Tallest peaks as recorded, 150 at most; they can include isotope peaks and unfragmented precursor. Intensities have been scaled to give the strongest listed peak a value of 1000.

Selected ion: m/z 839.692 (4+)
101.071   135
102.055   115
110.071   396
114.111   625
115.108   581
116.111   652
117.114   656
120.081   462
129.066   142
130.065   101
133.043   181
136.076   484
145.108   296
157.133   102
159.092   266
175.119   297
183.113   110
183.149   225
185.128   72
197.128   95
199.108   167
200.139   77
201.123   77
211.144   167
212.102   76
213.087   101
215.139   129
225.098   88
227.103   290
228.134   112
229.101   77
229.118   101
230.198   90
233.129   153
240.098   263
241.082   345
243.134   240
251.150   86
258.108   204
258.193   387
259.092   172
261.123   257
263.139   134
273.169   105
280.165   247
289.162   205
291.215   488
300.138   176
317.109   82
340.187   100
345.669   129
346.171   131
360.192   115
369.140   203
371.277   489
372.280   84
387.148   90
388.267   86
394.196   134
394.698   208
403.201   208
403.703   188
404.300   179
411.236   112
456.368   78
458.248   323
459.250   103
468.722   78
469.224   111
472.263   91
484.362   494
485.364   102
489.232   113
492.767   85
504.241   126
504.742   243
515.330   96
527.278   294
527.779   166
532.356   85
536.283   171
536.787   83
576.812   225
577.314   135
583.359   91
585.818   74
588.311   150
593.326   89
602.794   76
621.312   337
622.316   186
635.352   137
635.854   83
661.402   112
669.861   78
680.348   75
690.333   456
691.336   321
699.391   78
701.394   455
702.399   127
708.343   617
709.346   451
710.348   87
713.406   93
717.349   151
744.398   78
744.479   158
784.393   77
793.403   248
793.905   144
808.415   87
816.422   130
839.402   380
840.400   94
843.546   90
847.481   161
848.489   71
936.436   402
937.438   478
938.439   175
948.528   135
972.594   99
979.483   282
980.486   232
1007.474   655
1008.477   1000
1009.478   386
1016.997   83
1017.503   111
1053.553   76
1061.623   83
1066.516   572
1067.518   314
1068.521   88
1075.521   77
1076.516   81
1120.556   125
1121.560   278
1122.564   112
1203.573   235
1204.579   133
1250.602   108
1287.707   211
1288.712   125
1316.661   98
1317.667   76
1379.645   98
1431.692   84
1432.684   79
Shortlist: {"[iTRAQ4plex]-LLPDHTYSVVSGGDPLC[Carbamidomethyl]IPELTWEQLK[iTRAQ4plex]": "very high, 99%"}
Modified residues: an iTRAQ 4-plex tag on the N-terminus, carbamidomethylation on C17 and an iTRAQ 4-plex tag on K27
Chemical formula: C147[13C]6H239N35[15N]2O45S
Calculated mass: 3354.7413 Da
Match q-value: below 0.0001
Protein: Presequence protease, mitochondrial (Pitrm1, Q8K411)
Residues: 225-251
Observed mass: 3354.739 Da
Peak annotations:
| m/z | ion |
|---|---|
| 101.071 | immonium Q |
| 102.055 | immonium E |
| 110.071 | immonium H |
| 114.111 | reporter |
| 115.108 | reporter |
| 116.111 | reporter |
| 117.114 | reporter |
| 133.043 | immonium C(cam) |
| 136.076 | immonium Y |
| 145.108 | cleaved tag |
| 159.092 | immonium W |
| 230.198 | a1 |
| 258.193 | b1 |
| 291.215 | y1 |
| 317.109 | internal SGGD |
| 340.187 | internal IPE |
| 371.277 | b2 |
| 372.280 | b2 isotope |
| 404.300 | y2 |
| 411.236 | b6++ |
| 492.767 | b7++ |
| 515.330 | y3-NH3 |
| 527.278 | b8-H2O++ |
| 527.779 | b8-H2O++ isotope |
| 532.356 | y3 |
| 536.283 | b8++ |
| 536.787 | b8++ isotope |
| 576.812 | b9-H2O++ |
| 577.314 | b9-H2O++ isotope |
| 583.359 | b4 |
| 585.818 | b9++ |
| 635.352 | b10++ |
| 635.854 | b10++ isotope |
| 661.402 | y4 |
| 669.861 | b11-H2O++ |
| 784.393 | b14-H2O++ |
| 793.403 | b14++ |
| 793.905 | b14++ isotope |
| 847.481 | y5 |
| 848.489 | y5 isotope |
| 948.528 | y6 |
| 1053.553 | b8-H2O |
| 1287.707 | y9 |
| 1288.712 | y9 isotope |

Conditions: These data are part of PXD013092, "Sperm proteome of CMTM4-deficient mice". Species: Mus musculus. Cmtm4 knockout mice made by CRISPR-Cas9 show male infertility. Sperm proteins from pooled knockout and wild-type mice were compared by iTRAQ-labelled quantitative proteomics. Recorded for this sample: material: sperm; itraq mix: Cmtm4 knockout and wild type. Proteolytic enzyme: trypsin. Source instrument: Q Exactive.